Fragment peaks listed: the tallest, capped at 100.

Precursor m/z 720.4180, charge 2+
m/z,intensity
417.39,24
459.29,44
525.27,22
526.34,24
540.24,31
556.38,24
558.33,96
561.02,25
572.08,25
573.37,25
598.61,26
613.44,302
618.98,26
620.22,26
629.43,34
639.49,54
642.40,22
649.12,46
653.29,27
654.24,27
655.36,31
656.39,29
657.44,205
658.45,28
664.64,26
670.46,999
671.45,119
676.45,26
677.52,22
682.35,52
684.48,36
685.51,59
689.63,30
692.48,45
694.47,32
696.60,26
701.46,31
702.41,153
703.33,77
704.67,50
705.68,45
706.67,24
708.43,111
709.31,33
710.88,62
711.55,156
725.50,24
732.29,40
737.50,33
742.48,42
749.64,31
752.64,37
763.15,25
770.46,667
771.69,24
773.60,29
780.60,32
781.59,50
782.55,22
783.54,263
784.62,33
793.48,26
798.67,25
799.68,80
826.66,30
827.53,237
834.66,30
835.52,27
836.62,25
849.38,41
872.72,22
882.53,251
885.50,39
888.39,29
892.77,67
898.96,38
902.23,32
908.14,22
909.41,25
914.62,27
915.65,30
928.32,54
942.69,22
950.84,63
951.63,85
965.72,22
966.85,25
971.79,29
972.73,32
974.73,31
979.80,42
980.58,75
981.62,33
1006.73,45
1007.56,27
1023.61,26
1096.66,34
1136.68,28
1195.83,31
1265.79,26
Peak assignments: 417.39 is y(3), 613.44 is y(5), 670.46 is y(6), 783.54 is y(7), 882.53 is y(8), 1096.66 is y(10), 1195.83 is y(11), 459.29 is b(4), 558.33 is b(5), 657.44 is b(6), 770.46 is b(7), 827.53 is b(8), 1023.61 is b(10), 1136.68 is b(11), 1265.79 is b(12), 639.49 is b(6)-H2O, 711.55 is precursor-H2O^2, 658.45 is b(6) 13C, 671.45 is y(6) 13C, 784.62 is y(7) 13C
Top hit: MIVDVVLGPVLER [confident, 99%]
Modified residues: none; Matched intensity: 55%; Bonds covered: 10 of 12; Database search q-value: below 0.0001; Precursor neutral mass: 1438.821 Da; Residues whose order the peaks leave open: M1-I2, P9-V10

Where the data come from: Derived from Magallana gigas. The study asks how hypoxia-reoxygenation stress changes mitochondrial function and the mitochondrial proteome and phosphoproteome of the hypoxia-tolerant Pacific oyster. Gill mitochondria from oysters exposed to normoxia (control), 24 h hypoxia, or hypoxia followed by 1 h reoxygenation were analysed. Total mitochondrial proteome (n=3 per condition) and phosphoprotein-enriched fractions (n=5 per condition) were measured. The protease here was trypsin. Fragment m/z values are accurate only to about 0.5.